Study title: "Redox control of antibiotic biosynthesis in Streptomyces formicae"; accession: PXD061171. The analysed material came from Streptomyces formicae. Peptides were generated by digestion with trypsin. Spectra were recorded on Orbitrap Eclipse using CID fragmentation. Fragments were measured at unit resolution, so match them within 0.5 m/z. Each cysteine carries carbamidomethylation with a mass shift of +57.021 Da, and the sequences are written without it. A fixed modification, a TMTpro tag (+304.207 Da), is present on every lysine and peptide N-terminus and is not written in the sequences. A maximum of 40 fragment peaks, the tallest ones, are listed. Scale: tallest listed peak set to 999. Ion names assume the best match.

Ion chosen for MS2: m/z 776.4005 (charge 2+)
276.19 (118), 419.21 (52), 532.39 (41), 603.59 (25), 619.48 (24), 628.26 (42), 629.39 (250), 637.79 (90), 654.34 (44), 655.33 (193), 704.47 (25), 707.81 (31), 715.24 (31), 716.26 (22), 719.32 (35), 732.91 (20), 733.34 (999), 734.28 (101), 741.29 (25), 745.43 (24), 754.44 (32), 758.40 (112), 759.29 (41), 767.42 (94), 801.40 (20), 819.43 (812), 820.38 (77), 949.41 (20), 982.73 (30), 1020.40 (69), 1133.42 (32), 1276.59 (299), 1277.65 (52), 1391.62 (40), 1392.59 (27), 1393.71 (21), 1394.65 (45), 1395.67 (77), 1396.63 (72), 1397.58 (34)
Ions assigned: 276.19: y2 | 419.21: b1 | 532.39: b2 | 704.47: b4 | 715.24: y7-18 | 733.34: y7 | 734.28: y7 M+1 | 767.42: parent-18(2+) | 801.40: b5-18 | 819.43: b5 | 820.38: b5 M+1 | 949.41: y9 | 1020.40: y10 | 1133.42: y11 | 1276.59: b10 | 1277.65: b10 M+1
Interpretation: NIATDPTGSDTR
Match probability: 99%
PTMs: only the fixed ones; Formula: C57[13C]7H107N17[15N]2O25; Theoretical neutral mass: 1550.7861 Da; Mass error: +0.2 ppm; Matched intensity: 68%; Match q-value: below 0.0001; From protein: Glycoside hydrolase (KY5_1385c, A0A291Q4G2)